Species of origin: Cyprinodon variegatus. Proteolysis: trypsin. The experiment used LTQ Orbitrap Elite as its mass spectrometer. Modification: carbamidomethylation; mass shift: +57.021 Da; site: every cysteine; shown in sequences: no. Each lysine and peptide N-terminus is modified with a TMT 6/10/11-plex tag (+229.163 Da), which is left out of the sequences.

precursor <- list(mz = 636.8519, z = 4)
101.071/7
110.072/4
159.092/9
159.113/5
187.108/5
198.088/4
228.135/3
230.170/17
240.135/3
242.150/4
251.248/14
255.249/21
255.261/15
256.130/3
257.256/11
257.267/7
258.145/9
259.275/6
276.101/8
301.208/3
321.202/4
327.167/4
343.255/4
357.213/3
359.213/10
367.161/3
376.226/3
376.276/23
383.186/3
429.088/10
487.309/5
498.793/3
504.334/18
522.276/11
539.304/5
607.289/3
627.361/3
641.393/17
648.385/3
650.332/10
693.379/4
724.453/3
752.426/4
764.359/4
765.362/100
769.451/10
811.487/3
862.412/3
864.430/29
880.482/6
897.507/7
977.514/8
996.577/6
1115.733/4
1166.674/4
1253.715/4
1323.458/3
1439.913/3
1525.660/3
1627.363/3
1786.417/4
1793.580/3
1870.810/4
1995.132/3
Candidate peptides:
1. EYQDVLQSVSAVVQQHQK, 0.99
PTMs: only the fixed ones; Calculated mass: 2543.3749 Da; Precursor mass error: +1.4 ppm; Intensity explained: 65%; Bond coverage: 14 of 17; From protein: N-acetylgalactosamine-6-sulfatase (A0A3Q2E864); Taxon: Cyprinodon variegatus; Measured neutral mass: 2543.378 Da; Order taken from the database: Q7-V9, A11-V12
Fragment assignments: 376.276 (y1), 504.334 (y2), 641.393 (y3), 321.202 (y3++), 769.451 (y4), 897.507 (y5), 996.577 (y6), 498.793 (y6++), 1166.674 (y8), 1253.715 (y9), 627.361 (y9++), 359.213 (b1), 522.276 (b2), 650.332 (b3), 765.362 (b4), 864.430 (b5), 977.514 (b6), 487.309 (y2-NH3), 752.426 (y4-NH3), 880.482 (y5-NH3), 159.113 (internal SV-CO), 187.108 (internal SV), 228.135 (internal VQ), 240.135 (internal VSA-H2O), 242.150 (internal LQ), 258.145 (internal VSA), 357.213 (internal VSAV), 101.071 (immonium Q), 110.072 (immonium H), 230.170 (cleaved tag)